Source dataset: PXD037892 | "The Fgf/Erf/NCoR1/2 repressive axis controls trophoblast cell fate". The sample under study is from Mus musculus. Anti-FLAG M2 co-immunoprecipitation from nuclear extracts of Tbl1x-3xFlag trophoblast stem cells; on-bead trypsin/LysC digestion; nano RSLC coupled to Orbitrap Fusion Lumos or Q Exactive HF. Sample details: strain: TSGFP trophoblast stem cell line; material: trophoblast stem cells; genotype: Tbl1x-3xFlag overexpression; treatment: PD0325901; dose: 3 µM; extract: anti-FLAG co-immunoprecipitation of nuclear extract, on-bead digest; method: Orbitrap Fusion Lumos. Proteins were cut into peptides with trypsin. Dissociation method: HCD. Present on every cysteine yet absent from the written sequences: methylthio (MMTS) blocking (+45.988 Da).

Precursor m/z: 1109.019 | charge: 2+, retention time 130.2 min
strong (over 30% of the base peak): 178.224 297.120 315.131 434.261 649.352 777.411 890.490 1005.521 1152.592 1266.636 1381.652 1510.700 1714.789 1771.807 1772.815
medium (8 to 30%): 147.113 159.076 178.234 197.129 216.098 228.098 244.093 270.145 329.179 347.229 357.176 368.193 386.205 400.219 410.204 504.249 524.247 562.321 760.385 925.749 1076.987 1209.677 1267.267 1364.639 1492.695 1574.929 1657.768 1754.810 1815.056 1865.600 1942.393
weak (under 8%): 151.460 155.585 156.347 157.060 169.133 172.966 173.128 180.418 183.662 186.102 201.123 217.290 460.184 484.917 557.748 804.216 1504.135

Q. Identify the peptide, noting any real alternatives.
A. ASSSLGGFEDNFDLQSQSTVK
Assignment confidence: 99%
Lower-ranked matches: nothing close

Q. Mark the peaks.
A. 147.113 (y(1)) | 159.076 (b(2)) | 173.128 (SL-CO internal) | 201.123 (SL internal) | 216.098 (QS internal) | 228.098 (b(3)-H2O) | 315.131 (b(4)-H2O) | 329.179 (LQS internal) | 347.229 (y(3)) | 357.176 (DLQ internal) | 434.261 (y(4)) | 504.249 (FDLQ internal) | 562.321 (y(5)) | 649.352 (y(6)) | 760.385 (y(7)-NH3) | 777.411 (y(7)) | 890.490 (y(8)) | 1005.521 (y(9)) | 1152.592 (y(10)) | 1266.636 (y(11)) | 1364.639 (y(12)-NH3) | 1381.652 (y(12)) | 1492.695 (y(13)-H2O) | 1510.700 (y(13)) | 1657.768 (y(14)) | 1714.789 (y(15)) | 1771.807 (y(16)) | 1772.815 (y(16) iso1)

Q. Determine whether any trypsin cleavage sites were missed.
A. Count: 0.

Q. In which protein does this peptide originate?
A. Synaptojanin-1 (Synj1, Q8CHC4), residues 1460 to 1480.

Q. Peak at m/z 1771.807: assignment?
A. It is y(16) at m/z 1771.807: the last 16 residues (GGFEDNFDLQSQSTVK), charge 1+.